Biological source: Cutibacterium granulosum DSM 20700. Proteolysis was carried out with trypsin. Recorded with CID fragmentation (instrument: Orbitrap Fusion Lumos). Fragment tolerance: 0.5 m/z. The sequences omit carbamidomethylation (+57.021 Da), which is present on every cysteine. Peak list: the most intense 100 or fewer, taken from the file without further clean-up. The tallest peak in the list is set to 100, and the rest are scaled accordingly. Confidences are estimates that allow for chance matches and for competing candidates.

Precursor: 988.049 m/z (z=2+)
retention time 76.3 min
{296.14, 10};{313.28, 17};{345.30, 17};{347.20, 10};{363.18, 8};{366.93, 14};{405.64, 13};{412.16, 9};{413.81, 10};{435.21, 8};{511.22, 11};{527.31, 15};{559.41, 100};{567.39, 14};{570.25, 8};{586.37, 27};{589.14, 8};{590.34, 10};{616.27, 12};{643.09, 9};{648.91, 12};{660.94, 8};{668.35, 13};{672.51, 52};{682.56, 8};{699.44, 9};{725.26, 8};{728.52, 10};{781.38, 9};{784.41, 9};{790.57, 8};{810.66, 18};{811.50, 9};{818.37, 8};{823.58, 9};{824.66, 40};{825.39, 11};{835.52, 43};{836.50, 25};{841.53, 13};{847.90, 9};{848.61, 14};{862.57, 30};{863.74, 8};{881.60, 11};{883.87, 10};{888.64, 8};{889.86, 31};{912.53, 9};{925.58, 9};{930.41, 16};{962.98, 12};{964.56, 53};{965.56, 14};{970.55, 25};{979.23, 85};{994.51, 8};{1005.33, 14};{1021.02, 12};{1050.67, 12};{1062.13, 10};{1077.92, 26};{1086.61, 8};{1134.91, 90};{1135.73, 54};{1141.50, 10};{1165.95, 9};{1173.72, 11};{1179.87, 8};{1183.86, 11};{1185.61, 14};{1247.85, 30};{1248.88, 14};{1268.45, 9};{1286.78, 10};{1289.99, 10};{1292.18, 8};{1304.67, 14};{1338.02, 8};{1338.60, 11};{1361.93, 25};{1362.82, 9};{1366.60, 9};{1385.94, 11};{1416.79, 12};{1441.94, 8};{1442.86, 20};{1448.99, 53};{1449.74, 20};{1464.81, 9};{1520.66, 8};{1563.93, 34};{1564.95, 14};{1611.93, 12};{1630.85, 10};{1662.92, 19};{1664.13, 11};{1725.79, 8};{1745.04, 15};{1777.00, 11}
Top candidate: QALVDSNLGLEYITLLGR
Certainty: 99%
Matched intensity: 57% | Bonds covered: 13 of 17 | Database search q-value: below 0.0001 | Organism: Cutibacterium granulosum | Order taken from the database: Q1-A2, T14-L15, L16-R18
Peak identities:
y3+	345.30
y5+	559.41
y6+	672.51
y7+	835.52
y8+	964.56
y9+	1077.92
y10+	1134.91
y11+	1247.85
y12+	1361.93
y13+	1448.99
y13++	725.26
y14+	1563.93
y15+	1662.92
y16++	888.64
b3+	313.28
b4+	412.16
b5+	527.31
b7+	728.52
b8+	841.53
b13+	1416.79
b15+	1630.85
y7-NH3+	818.37
b3-NH3+	296.14
b8-H2O+	823.58
b8-NH3+	824.66
b9-NH3+	881.60
b10-NH3+	994.51
b12-NH3+	1286.78
a6+	586.37
precursor-H2O++	979.23
y7+ iso1	836.50
y8+ iso1	965.56
y10+ iso1	1135.73
y11+ iso1	1248.88
y12+ iso1	1362.82
y14+ iso1	1564.95